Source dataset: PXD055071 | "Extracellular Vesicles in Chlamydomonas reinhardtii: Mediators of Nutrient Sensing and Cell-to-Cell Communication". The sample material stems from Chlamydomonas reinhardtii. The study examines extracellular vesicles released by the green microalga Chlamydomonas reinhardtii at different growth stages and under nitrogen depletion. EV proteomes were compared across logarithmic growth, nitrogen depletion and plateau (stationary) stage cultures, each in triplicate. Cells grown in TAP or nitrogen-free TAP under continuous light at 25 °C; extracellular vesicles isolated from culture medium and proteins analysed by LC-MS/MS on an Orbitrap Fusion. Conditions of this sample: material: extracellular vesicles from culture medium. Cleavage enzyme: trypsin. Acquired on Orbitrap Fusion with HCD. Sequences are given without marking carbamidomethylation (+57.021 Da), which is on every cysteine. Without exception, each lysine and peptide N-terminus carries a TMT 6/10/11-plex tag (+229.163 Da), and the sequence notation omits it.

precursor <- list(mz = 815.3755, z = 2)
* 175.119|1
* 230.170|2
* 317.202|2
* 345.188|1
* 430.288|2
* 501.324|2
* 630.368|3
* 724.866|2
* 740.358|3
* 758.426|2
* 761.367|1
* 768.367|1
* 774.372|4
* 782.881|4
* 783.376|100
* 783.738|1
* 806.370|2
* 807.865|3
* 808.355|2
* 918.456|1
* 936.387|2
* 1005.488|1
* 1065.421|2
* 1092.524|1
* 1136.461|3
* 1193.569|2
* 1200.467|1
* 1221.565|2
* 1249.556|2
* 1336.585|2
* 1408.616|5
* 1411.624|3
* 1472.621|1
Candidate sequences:
- SLAEQCSSEM(+15.99)SR	90%
Modifications: oxidation on M10
Calculated mass: 1628.7337 Da
Share of listed intensity explained: 80%
Protein: Golgi apparatus protein 1 (CHLRE_01g005050v5, A8JFZ2)
Location: 702-713
Protein's organism: Chlamydomonas reinhardtii
Fragment annotation:
ion	m/z
y(1)	175.12
intact tag	230.17
b(1)	317.20
y(3)-CH4SO	345.19
b(2)	430.29
b(3)	501.32
b(4)	630.37
b(5)	758.43
precursor-CH4SO²⁺	783.38
precursor-H2O²⁺	806.37
b(6)	918.46
y(8)-CH4SO	936.39
b(7)	1005.49
b(8)	1092.52
y(10)-CH4SO	1136.46
a(9)	1193.57
y(10)	1200.47
b(9)	1221.57
y(11)-CH4SO	1249.56